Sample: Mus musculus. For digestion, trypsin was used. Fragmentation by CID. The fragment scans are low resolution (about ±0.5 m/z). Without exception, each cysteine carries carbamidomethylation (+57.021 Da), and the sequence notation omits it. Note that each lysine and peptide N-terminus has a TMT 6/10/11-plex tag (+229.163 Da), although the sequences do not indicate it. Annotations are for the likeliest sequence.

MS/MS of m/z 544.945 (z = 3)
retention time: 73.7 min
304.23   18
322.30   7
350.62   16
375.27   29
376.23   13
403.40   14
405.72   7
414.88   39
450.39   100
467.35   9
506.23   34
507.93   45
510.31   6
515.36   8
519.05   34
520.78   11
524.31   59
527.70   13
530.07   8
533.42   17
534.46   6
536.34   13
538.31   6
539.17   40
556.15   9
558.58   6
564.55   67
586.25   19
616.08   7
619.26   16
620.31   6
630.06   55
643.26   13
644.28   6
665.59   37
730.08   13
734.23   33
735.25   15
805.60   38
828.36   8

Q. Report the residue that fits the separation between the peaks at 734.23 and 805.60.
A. gap=71.37; residue=alanine (A); residue mass=71.04

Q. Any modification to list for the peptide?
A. No, there is none to report.

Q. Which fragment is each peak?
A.
450.39	b8 2+
564.55	b10 2+
524.31	y10 2+
630.06	b11 2+
507.93	b9 2+
539.17	parent-H2O 3+
414.88	b7 2+
805.60	y7
665.59	b12 2+
506.23	y4
734.23	y6
375.27	y3
586.25	b4
304.23	y2
619.26	y5
735.25	y6 isotope
403.40	y7 2+
643.26	b5
730.08	b13 2+
467.35	y8 2+
515.36	y10-H2O 2+
828.36	b7
405.72	b7-H2O 2+
644.28	b5 isotope
620.31	y5 isotope

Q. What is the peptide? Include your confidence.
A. ADGLGGQADLMAER - 99%

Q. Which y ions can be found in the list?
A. y2, y3, y4, y5, y6, y7, y8 and y10.

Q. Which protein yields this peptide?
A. Synaptic vesicle glycoprotein 2B (Sv2b, Q8BG39), residues 71 to 84.

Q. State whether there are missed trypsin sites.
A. No, none.